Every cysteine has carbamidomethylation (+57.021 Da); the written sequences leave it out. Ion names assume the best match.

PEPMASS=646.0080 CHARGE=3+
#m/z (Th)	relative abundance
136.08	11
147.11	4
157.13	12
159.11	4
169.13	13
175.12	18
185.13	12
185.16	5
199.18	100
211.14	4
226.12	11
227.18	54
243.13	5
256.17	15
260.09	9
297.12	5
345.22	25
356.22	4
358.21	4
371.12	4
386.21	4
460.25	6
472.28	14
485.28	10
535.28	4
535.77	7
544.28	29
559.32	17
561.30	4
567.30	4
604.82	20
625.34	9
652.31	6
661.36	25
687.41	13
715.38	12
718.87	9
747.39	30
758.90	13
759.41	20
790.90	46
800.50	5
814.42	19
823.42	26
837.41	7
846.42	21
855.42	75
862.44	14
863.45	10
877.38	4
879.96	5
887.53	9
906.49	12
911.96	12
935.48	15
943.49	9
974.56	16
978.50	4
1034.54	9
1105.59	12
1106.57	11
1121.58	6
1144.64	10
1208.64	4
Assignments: 175.12: y1 | 345.22: y3 | 460.25: y4 | 559.32: y5 | 687.41: y6 | 800.50: y7 | 887.53: y8 | 974.56: y9 | 561.30: y10^2 | 1208.64: y11 | 604.82: y11^2 | 661.36: y12^2 | 718.87: y13^2 | 747.39: y14^2 | 790.90: y15^2 | 855.42: y16^2 | 911.96: y17^2 | 227.18: b2 | 356.22: b3 | 1144.64: y11-CH4SO | 715.38: y14-CH4SO^2 | 758.90: y15-CH4SO^2 | 823.42: y16-CH4SO^2 | 846.42: y16-H2O^2 | 879.96: y17-CH4SO^2 | 199.18: a2 | 243.13: internal-LE | 260.09: internal-SGD
Peptide call: LLESGDLSM[Oxidation]SSIKVDGIR [99%]
Modified residues: oxidation on M9; Chemical formula: C81H142N22O30S; Calculated monoisotopic mass: 1934.9983 Da; Precursor error: +2.0 ppm; Matched intensity: 63%; Protein: AP-3 complex subunit delta-1 (AP3D1, O14617); Protein's organism: Homo sapiens; Precursor neutral mass: 1935.002 Da

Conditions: The sample analysed here came from Homo sapiens. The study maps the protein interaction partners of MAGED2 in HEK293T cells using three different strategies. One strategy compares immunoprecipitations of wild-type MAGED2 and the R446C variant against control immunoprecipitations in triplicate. The sample: strain: HEK293T; material: cells. Cleaved with trypsin. Fragmentation type: HCD.